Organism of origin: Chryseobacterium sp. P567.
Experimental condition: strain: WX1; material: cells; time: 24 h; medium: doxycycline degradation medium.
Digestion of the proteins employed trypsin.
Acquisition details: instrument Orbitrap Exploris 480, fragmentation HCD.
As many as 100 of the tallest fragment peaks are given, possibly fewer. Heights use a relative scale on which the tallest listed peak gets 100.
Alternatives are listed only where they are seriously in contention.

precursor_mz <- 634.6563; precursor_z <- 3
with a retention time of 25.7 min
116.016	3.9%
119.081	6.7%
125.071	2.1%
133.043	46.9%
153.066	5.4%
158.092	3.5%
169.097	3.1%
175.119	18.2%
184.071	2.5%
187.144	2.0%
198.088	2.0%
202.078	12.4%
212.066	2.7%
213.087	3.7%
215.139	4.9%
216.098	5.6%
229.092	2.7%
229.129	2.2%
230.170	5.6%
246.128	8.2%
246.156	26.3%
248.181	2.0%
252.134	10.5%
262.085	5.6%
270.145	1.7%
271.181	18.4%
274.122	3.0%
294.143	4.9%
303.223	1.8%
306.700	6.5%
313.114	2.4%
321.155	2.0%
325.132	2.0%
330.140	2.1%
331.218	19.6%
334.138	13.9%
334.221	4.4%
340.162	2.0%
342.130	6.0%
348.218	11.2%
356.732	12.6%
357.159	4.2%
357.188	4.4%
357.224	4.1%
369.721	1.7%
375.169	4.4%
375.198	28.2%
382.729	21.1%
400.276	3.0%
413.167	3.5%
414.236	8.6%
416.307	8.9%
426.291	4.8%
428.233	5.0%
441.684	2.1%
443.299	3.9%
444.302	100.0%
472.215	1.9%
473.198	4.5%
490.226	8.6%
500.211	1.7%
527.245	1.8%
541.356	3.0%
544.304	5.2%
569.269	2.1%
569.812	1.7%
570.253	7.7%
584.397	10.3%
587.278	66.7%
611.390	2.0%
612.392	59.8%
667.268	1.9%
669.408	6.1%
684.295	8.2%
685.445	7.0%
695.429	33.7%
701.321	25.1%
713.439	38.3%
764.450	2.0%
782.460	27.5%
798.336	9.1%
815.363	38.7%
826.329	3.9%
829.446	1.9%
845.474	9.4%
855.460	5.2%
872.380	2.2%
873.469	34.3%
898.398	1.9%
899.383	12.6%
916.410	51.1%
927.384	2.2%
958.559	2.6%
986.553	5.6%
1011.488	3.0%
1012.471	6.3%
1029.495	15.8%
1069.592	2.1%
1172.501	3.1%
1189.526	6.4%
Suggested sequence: [+229.1629]-TIPATC[+57.0215]LTNNPDEAR
Confidence: 99%
Not ruled out: none close
PTMs: a TMT 6/10/11-plex tag on the N-terminus and carbamidomethylation on C6
Intensity explained: 79%
Cleavages seen: 14 of 14
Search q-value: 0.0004
Source protein: MvdD family ATP-grasp ribosomal peptide maturase (EU348_03705, A0A411DIW1)
Residues: 141-155
Observed mass: 1900.947 Da
Assigned peaks:
133.04 Imm-C(cam)
158.09 y1-NH3
169.10 int. PA
175.12 y1
187.14 int. LT-CO
198.09 int. TN-H2O
213.09 int. PD
215.14 int. LT
216.10 int. TN
229.09 int. NN
229.13 y2-NH3
230.17 whole tag
246.13 int. C[+57.0215]L-CO
246.16 y2
252.13 int. PAT-H2O
262.09 int. TC[+57.0215]
270.15 int. PAT
274.12 int. C[+57.0215]L
294.14 y5++
303.22 a1
330.14 int. TNN
331.22 b1
342.13 int. PDE
357.16 int. TC[+57.0215]L-H2O
357.19 y3-H2O
375.17 int. TC[+57.0215]L
375.20 y3
413.17 int. PDEA
416.31 a2
426.29 b2-H2O
444.30 b2
472.22 y4-H2O
473.20 y4-NH3
490.23 y4
541.36 b3
569.27 y5-H2O
570.25 y5-NH3
584.40 a4
587.28 y5
612.39 b4
684.30 y6-NH3
685.45 a5
695.43 b5-H2O
701.32 y6
713.44 b5
798.34 y7-NH3
815.36 y7
845.47 a6
855.46 b6-H2O
873.47 b6
898.40 y8-H2O
899.38 y8-NH3
916.41 y8
958.56 a7
986.55 b7
1011.49 y9-H2O
1012.47 y9-NH3
1029.50 y9
1069.59 b8-H2O
1172.50 y10-NH3
1189.53 y10